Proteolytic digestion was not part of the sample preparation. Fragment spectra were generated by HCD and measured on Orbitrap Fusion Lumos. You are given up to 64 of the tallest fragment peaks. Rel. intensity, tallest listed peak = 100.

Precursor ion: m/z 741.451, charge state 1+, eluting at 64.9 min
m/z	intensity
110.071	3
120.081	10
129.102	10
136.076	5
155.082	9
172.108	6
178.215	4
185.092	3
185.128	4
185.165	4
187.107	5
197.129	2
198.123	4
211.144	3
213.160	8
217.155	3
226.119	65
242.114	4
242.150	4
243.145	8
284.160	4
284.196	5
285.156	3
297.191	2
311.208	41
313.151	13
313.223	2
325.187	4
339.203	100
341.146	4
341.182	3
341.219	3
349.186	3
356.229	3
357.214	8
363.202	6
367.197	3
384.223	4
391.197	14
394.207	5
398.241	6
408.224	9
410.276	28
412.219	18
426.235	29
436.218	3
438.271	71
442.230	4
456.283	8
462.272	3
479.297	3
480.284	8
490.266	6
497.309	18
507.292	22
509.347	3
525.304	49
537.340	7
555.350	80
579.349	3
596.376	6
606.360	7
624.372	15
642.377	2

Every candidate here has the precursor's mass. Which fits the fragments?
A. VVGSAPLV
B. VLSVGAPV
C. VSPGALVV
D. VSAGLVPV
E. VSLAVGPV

C, that is, VSPGALVV.

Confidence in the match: secure, 99%
What each peak is: 187.107 b2+ | 217.155 y2+ | 226.119 PGA internal | 242.114 SPG internal | 242.150 GAL internal | 284.160 b3+ | 284.196 ALV internal | 313.151 SPGA internal | 339.203 PGAL internal | 341.182 b4+ | 341.219 GALV internal | 384.223 a5+ | 394.207 b5-H2O+ | 412.219 b5+ | 438.271 PGALV internal | 497.309 a6+ | 507.292 b6-H2O+ | 525.304 b6+ | 555.350 y6+ | 596.376 a7+ | 606.360 b7-H2O+ | 624.372 b7+ | 642.377 y7+